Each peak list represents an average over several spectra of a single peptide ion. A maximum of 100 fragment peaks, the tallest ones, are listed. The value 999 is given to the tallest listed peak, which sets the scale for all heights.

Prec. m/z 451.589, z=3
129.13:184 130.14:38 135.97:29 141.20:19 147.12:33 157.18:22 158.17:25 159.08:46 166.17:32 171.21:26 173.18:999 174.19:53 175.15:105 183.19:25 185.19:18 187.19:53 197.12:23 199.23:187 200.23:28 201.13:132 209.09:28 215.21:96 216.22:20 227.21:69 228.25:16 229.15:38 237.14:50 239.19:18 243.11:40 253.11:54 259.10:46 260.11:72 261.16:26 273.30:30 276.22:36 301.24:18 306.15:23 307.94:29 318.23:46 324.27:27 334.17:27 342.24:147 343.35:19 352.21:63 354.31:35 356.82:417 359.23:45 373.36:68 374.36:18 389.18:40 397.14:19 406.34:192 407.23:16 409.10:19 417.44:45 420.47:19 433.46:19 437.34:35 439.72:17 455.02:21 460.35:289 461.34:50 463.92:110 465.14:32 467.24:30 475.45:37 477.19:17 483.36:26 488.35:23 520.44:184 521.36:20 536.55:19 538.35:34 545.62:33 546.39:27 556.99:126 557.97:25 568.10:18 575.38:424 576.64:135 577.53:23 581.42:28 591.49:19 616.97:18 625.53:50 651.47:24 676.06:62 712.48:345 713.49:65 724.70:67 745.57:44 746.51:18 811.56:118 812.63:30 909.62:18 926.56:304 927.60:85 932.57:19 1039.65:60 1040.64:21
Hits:
* SIILDVHDAITR (very high, 99%)
Elemental formula: C59H101N17O19
Theoretical neutral mass: 1351.7460 Da
Explained intensity: 57%
Bond coverage: 9 of 11
Order not shown by the fragments: S1-I2, A9-I10
Ions assigned: 173.18 -> a2; 575.38 -> y5; 356.82 -> y6^2+; 712.48 -> y6; 926.56 -> y8; 460.35 -> y4; 406.34 -> y7^2+; 520.44 -> y9^2+; 576.64 -> y10^2+; 201.13 -> b2; 811.56 -> y7; 463.92 -> y8^2+; 175.15 -> y1; 927.60 -> y8 iso1; 713.49 -> y6 iso1; 1039.65 -> y9; 461.34 -> y4 iso1; 276.22 -> y2; 812.63 -> y7 iso1; 183.19 -> b2-H2O; 157.18 -> y1-H2O; 1040.64 -> y9 iso1

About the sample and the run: The sample originates from Zea mays. The method of fragmentation was HCD. Fragments were measured at unit resolution, so match them within 0.5 m/z.